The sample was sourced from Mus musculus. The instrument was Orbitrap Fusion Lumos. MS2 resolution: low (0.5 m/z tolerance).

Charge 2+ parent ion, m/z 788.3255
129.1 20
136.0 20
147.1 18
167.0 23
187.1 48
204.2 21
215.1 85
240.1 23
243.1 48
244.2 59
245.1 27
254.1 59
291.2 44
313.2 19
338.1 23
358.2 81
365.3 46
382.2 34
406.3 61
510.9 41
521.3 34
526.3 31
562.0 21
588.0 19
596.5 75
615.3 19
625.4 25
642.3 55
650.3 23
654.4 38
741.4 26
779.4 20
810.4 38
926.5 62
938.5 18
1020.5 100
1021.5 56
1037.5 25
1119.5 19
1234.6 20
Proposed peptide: VAS[Phospho]PSQGQVGSSS[Phospho]PK (85%); else VAS[Phospho]PSQGQVGSS[Phospho]SPK (5%)
PTMs: phosphorylation on S3 and phosphorylation on S13 | Molecular formula: C58H100N18O29P2 | Monoisotopic mass: 1574.6379 Da | Intensity explained: 28% | Cleavages seen: 6 of 14 | From protein: Plakophilin-4 (Pkp4, Q68FH0) | Residues: 324-338 | Organism: Mus musculus | Measured neutral mass: 1574.636 Da | Order not fixed by the main ion series: V1-S3, P4-Q6, G7-Q8, G10-S13
Identified fragments for the first candidate: y1 = 147.1; y2 = 244.2; y6 = 642.3; y7 = 741.4; y9 = 926.5; b3 = 338.1; b6 = 650.3; y1-H2O = 129.1; y3-H3PO4 = 313.2; y10-NH3 = 1037.5; y13-H3PO4(2+) = 654.4; b3-H3PO4 = 240.1; b13-H3PO4 = 1234.6; parent-H2O(2+) = 779.4